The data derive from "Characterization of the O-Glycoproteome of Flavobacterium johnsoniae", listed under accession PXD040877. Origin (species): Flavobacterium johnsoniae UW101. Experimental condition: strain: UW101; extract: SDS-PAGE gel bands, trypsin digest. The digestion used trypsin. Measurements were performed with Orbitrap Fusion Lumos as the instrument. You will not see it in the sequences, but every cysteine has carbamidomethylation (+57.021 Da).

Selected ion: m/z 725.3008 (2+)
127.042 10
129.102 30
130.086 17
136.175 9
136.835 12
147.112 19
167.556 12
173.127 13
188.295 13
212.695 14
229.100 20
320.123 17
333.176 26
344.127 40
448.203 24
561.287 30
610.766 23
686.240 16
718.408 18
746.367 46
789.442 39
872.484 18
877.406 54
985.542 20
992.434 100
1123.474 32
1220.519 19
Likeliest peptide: DGGPMDMGQIDADK
Estimated confidence: firm
Modified residues: none; Chemical formula: C57H92N16O24S2; Error: -2.8 ppm; Bond coverage: 9 of 13; Protein: DUF2723 domain-containing protein (Fjoh_1626, A5FJG8); Residues: 913-926; Protein's organism: Flavobacterium johnsoniae; Residues whose order the peaks leave open: D1-G3, G8-Q9, A12-D13
Interpreted peaks: 129.10 is y1-H2O | 130.09 is y1-NH3 | 147.11 is y1 | 229.10 is int PM | 333.18 is y3 | 344.13 is int PMD | 448.20 is y4 | 561.29 is y5 | 610.77 is y11^2 | 746.37 is y7 | 877.41 is y8 | 992.43 is y9 | 1123.47 is y10 | 1220.52 is y11